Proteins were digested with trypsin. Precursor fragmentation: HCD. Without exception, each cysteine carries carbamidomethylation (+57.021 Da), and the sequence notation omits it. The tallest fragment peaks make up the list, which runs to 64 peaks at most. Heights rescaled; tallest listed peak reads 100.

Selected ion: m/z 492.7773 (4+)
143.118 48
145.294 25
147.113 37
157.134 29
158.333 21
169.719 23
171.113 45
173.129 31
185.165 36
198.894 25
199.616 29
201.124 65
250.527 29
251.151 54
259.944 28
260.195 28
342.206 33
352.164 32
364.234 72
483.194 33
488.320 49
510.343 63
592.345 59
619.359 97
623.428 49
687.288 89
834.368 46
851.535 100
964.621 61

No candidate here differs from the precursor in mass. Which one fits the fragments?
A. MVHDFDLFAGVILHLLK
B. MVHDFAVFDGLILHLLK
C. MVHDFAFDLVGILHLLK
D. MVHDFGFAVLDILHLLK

Pick D, MVHDFGFAVLDILHLLK. b and y ions matched in the spectrum: 5 for A, 5 for B, 5 for C and 9 for D.

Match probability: 0.99
Fragment matches: 147.113: y1; 260.195: y2; 352.164: int VHD; 364.234: int ILH; 483.194: b4; 510.343: y4; 623.428: y5; 687.288: b6; 834.368: b7; 851.535: y7; 964.621: y8